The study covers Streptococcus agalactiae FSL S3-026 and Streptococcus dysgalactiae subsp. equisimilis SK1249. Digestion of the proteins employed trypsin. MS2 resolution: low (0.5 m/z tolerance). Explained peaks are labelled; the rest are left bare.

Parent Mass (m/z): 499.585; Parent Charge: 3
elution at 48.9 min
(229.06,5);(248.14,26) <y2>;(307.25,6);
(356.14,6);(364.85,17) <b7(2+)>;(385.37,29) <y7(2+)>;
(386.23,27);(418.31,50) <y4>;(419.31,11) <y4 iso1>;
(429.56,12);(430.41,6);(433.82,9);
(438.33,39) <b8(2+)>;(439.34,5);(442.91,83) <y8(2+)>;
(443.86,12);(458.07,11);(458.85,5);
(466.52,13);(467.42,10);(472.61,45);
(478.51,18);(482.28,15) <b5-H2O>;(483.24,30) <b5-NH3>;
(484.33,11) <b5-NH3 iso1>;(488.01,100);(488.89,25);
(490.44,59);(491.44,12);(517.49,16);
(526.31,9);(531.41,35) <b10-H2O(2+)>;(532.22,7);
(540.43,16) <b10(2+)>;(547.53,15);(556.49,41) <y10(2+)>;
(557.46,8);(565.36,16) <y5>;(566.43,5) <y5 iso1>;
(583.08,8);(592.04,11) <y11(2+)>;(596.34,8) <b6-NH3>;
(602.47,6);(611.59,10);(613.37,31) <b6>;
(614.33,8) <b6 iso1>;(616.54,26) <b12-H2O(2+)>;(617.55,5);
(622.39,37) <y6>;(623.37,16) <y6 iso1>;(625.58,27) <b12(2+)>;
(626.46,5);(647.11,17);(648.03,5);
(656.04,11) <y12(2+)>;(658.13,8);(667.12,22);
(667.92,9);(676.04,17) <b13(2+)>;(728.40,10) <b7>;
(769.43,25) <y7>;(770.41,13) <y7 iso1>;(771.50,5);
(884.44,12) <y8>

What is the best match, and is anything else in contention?
VSQANIDM(ox)GFGITK
Assignment confidence: 99%

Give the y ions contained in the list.
y2, y4, y5, y6, y7, y8, y10, y11 and y12.

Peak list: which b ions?
b6, b7, b8, b10, b12 and b13.

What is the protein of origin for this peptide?
Protein B (P09879, Streptococcus agalactiae), residues 100 to 113; number of other genes with the same peptide: 5.

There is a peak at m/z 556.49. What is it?
mz=556.49; ion=y10(2+); description=the last 10 residues (NIDMGFGITK), charge 2+